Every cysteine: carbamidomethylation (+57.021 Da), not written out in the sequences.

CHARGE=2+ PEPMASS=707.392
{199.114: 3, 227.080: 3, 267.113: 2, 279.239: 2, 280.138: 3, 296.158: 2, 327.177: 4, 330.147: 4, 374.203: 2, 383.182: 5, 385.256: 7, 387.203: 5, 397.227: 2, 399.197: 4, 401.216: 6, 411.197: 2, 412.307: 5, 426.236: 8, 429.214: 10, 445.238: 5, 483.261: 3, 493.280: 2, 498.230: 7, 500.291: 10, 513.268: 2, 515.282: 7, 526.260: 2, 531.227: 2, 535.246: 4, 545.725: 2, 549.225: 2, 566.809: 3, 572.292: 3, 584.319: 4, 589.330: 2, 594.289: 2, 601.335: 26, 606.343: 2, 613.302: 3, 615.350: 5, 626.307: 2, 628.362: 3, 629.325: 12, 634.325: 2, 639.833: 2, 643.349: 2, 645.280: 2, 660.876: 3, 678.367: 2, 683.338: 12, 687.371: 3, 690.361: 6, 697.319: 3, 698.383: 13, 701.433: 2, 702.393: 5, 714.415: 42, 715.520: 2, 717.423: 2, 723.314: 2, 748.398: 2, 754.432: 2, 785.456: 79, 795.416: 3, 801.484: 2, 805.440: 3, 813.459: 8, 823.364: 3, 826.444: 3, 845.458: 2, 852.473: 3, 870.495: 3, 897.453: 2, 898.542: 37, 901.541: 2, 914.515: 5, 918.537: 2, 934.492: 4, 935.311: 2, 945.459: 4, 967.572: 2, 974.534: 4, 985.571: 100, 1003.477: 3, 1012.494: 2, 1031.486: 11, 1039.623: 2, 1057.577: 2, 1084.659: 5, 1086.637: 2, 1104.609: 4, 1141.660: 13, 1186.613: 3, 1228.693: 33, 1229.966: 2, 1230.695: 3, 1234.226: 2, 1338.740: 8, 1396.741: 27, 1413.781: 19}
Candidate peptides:
1. GQSGVSLAITDPLR: confident, 99%
Elemental formula: C60H104N18O21
Explained intensity: 64%
Bonds covered: 10 of 13
Protein: Ankyrin repeat domain-containing protein 50 (AM587_10014239, W2LRR3)
Order not fixed by the main ion series: G1-Q2, P12-R14
Peak identities:
- 385.256: y3 +PLR
- 500.291: y4 +D
- 601.335: y5 +T
- 714.415: y6 +I
- 785.456: y7 +A
- 898.542: y8 +L
- 985.571: y9 +S
- 493.280: y9(2+)
- 1141.660: y11 +GV
- 1228.693: y12 +S
- 330.147: b4
- 429.214: b5 +V
- 629.325: b7 +SL
- 813.459: b9 +AI
- 483.261: y4-NH3
- 967.572: y9-H2O
- 606.343: y12-NH3(2+)
- 1338.740: y13-H2O
- 411.197: b5-H2O
- 498.230: b6-H2O
- 683.338: b8-NH3
- 897.453: b10-NH3
- 1012.494: b11-NH3
- 401.216: a5
- 698.383: precursor-H2O(2+)
- 1413.781: precursor

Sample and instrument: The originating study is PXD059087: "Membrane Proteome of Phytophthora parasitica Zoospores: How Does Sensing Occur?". The sample analysed here came from Phytophthora nicotianae. The sample: material: zoospore flagella membrane fraction; time: zoospore stage; medium: V8 liquid medium, then 2% water agar for 7 days, zoospores released in water; extract: membrane-enriched (Mem-PER), SDS-PAGE gel band in-gel tryptic digest. The proteins had been digested by trypsin. The mass spectrometer was timsTOF Pro.